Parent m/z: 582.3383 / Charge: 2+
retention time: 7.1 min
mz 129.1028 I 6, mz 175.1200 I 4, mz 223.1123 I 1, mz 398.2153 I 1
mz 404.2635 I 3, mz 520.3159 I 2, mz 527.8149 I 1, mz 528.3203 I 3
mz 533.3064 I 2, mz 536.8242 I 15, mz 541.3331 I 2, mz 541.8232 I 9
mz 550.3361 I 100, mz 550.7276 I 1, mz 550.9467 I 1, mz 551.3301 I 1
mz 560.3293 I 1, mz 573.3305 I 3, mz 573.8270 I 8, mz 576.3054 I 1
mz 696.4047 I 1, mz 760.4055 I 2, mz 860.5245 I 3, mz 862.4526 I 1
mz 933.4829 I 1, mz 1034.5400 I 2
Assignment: M[Oxidation]RTLLEKTR
Chance of being right: 90%
Modified residues: oxidation on M1
Molecular formula: C48H90N16O15S
Calculated mass: 1162.6492 Da
Matched intensity: 71%
Bonds covered: 4 of 8
Protein's organism: Acididesulfobacillus acetoxydans
Precursor neutral mass: 1162.662 Da
Stretches of unproven order: M1-R2, T3-L5, K7-T8
Ions assigned: 175.1200 -> y1 | 404.2635 -> y3 | 533.3064 -> y4 | 550.3361 -> p-64^2+ | 573.3305 -> p-18^2+ | 573.8270 -> p-17^2+ | 696.4047 -> b6-64 | 760.4055 -> b6 | 860.5245 -> y7

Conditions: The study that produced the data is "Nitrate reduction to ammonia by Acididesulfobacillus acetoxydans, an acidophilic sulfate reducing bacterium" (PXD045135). Sample from Acididesulfobacillus acetoxydans. Acididesulfobacillus acetoxydans, an acidophilic sulfate reducer, was grown with nitrate or sulfate as electron acceptor to find enzymes of dissimilatory nitrate reduction to ammonium. Comparative proteomics of four biological replicates per condition was performed. Sample details: strain: DSM 29876; material: cells; medium: anoxic basal medium with glycerol and yeast extract; time: mid-exponential phase; treatment: sulfate as electron acceptor (20 mM sulfate). Protease for the digest: trypsin. Tandem mass spectra were obtained on Orbitrap Exploris 480 by means of HCD fragmentation.